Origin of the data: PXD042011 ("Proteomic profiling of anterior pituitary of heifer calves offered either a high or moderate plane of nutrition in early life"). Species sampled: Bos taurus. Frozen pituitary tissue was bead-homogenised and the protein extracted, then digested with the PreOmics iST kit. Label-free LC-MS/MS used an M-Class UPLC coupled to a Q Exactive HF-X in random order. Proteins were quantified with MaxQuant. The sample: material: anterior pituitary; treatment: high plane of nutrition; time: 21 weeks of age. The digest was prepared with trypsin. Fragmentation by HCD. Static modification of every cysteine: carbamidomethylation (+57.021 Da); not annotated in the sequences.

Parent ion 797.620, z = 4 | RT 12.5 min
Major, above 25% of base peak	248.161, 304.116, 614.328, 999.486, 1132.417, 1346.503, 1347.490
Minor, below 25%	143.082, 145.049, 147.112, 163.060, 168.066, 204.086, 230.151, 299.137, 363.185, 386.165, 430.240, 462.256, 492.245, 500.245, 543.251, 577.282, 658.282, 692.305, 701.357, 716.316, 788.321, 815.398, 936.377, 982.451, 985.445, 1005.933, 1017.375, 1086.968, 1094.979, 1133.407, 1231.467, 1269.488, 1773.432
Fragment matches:
mz,ion
430.240,y4
614.328,y6 +PS
701.357,y7 +S
815.398,y8 +N
999.486,y10 +PS
500.245,y10^2
692.305,y19^3
143.082,b2 +AA
985.445,b10
1094.979,b20^2
982.451,y10-NH3
299.137,internal PSN
386.165,internal PSNS
Potential peptides:
* AASQTDKPADKKEDESQTEEPSNSPSPGTR, probability 0.90
PTMs: none | Chemical formula: C128H207N39O56 | Theoretical neutral mass: 3186.4549 Da | Source protein: Ena/VASP-like protein (EVL, E1BHY1) | Taxon: Bos taurus | Residues whose order the peaks leave open: S3-D10, K12-E20, P21-S22, P25-S26, P27-R30
Apparently also in the isolation window: RAAEDDEDDDVDTK, charge 2, m/z 797.33; its peaks: y1 147.112, y2 248.161, y3 363.185, y4 462.256, b5 543.251, y5 577.282, b6 658.282, y8 936.377, b9 1017.375, b11 1231.467, b12 1346.503